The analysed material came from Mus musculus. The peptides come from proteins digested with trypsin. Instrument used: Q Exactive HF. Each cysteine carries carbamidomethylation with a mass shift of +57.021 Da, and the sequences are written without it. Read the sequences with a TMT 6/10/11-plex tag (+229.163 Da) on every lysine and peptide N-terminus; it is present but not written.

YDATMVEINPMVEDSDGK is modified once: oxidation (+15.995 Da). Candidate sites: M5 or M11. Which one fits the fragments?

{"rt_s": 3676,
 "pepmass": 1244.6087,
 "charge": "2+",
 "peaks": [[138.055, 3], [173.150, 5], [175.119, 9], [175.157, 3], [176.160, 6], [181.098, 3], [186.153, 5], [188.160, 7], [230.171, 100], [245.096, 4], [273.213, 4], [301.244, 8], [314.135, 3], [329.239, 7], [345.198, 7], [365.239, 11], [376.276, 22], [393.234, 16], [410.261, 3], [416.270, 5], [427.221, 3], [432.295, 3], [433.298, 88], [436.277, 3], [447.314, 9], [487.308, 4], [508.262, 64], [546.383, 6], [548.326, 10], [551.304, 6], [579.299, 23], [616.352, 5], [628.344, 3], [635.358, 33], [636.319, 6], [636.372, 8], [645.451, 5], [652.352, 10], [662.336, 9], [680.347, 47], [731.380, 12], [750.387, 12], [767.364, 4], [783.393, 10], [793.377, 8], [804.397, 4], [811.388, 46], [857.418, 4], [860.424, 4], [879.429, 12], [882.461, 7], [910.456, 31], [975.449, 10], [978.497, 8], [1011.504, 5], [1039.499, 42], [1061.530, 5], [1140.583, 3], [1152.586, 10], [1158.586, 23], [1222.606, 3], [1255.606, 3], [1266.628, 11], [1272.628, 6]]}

b(5) at 811.388, b(6) at 910.456 and b(9) at 1266.628: consistent with M11, not with M5. Site assignment: M11 (YDATMVEINPM[Oxidation]VEDSDGK).

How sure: 99%
Interpreted peaks:
- intact tag, 230.171
- internal PM[Oxidation], 245.096
- a(1), 365.239
- y(1), 376.276
- b(1), 393.234
- y(2)-NH3, 416.270
- y(2), 433.298
- b(2), 508.262
- y(3), 548.326
- a(3), 551.304
- b(3), 579.299
- y(4), 635.358
- a(4), 652.352
- b(4)-H2O, 662.336
- b(4), 680.347
- y(5), 750.387
- a(5), 783.393
- b(5)-H2O, 793.377
- b(5), 811.388
- y(6), 879.429
- a(6), 882.461
- b(6), 910.456
- y(7), 978.497
- a(7), 1011.504
- b(7), 1039.499
- y(8)-CH4SO, 1061.530
- b(8), 1152.586
- y(9)-CH4SO, 1158.586
- b(9), 1266.628
- y(10)-CH4SO, 1272.628